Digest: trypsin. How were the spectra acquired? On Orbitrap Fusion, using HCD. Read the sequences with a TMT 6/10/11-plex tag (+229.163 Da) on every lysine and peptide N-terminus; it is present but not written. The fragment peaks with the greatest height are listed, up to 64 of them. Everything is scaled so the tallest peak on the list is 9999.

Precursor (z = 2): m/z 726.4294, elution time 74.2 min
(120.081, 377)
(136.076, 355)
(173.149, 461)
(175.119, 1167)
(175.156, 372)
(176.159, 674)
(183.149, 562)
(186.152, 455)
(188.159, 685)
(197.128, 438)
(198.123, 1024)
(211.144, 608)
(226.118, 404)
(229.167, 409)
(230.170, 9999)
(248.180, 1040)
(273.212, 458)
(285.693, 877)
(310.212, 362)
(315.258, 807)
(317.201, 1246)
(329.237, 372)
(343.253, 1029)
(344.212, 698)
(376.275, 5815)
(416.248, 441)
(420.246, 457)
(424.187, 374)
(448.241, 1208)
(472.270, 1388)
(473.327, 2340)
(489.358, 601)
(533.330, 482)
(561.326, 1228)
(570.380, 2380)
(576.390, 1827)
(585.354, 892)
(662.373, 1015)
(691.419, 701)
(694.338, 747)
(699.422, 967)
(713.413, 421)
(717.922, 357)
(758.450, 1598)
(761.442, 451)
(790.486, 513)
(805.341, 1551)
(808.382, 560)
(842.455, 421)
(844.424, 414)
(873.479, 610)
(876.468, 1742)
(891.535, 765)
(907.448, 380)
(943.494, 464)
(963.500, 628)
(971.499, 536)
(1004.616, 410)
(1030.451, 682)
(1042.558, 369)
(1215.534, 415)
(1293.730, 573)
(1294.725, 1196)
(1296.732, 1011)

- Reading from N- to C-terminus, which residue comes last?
  K, lysine.

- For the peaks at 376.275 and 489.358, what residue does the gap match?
  The distance between the peaks is 113.083, which fits the residue mass of leucine or isoleucine (L/I), 113.084.

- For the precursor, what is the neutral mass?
  1450.844 Da, which is the difference m/z − 1.00728 multiplied by 2.

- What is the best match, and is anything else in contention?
  SMLTVDSIK (prob. 0.99)

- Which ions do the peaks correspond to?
  230.17: cleaved tag, 317.20: b1, 376.28: y1, 420.25: a2, 448.24: b2, 489.36: y2, 533.33: a3, 561.33: b3, 576.39: y3, 662.37: b4, 691.42: y4, 717.92: precursor-NH3(2+), 761.44: b5, 790.49: y5, 876.47: b6, 891.54: y6, 963.50: b7, 1004.62: y7